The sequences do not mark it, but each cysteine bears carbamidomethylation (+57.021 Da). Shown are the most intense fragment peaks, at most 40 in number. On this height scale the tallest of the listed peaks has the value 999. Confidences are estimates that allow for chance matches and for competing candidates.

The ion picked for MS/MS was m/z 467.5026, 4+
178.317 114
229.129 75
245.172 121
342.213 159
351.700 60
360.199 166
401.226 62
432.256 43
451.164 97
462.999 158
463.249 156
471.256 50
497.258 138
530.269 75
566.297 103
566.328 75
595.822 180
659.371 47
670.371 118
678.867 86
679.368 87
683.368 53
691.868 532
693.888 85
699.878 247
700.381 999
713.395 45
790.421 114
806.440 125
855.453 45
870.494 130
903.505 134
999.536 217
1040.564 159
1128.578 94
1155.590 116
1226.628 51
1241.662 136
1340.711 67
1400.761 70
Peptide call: no confident match
Measured neutral mass: 1865.981 Da

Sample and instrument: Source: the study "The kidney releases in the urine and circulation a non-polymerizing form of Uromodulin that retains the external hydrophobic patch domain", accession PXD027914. Sample conditions: organism: Homo sapiens; method: Orbitrap Fusion Lumos, trypsin digest, EThcD. Enzyme: trypsin. The experiment used EThcD for fragmentation.